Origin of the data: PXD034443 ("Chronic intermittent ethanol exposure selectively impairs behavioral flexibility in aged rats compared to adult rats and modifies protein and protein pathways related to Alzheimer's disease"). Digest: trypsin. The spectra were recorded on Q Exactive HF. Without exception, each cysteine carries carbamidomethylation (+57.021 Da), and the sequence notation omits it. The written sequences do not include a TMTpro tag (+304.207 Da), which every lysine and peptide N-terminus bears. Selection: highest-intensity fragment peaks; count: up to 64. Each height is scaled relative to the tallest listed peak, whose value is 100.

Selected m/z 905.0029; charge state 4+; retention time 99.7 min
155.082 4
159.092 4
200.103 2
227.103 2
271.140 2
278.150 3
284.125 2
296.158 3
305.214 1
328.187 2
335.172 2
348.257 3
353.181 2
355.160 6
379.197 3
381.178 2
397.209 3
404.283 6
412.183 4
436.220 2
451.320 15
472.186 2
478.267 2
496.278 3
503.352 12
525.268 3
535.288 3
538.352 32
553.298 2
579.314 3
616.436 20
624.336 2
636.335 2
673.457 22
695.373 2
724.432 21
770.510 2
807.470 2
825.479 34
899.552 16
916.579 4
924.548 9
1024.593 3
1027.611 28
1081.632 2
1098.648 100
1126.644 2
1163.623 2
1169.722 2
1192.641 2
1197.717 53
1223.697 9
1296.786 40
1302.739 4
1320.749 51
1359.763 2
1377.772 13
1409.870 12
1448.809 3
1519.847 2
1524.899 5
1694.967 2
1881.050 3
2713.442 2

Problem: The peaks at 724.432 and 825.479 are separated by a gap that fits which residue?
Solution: The observed gap, 101.047, agrees with the residue mass of threonine (T), 101.048.

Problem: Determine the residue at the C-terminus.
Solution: It is lysine (K).

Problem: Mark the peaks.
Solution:
internal GP 155.08
imm W 159.09
internal QA 200.10
internal PE 227.10
internal GAAA 271.14
internal PPT-H2O 278.15
internal GPE 284.13
internal PPT 296.16
tag ion 305.21
internal VLD 328.19
internal GPPT 353.18
internal PEQ 355.16
internal LGPE 397.21
b1 404.28
internal GPEQ 412.18
y1 451.32
internal PPTTV 496.28
b2 503.35
internal PEQAV 525.27
y2 538.35
b3 616.44
internal PEQAVV 624.34
b4 673.46
y3 724.43
b5 770.51
y4-H2O 807.47
y4 825.48
b6 899.55
y5 924.55
b7 1027.61
b8 1098.65
y7 1126.64
a9 1169.72
b9 1197.72
y8 1223.70
b10 1296.79
y9-H2O 1302.74
y9 1320.75
y10-H2O 1359.76
y10 1377.77
b11 1409.87
y11 1448.81
y12 1519.85
b12 1524.90
b15-H2O 1881.05

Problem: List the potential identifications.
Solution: VVLGPEQAVVLDCTLGAAAAGPPTTVTWSK - 99%

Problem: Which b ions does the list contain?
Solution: b1, b2, b3, b4, b5, b6, b7, b8, b9, b10, b11 and b12.

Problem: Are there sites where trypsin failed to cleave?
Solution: None present.

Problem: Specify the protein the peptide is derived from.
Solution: Immunoglobulin superfamily, DCC subclass, member 4 (Igdcc4, A0ABK0LS12), residues 136 to 165.

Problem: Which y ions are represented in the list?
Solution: y1, y2, y3, y4, y5, y7, y8, y9, y10, y11 and y12.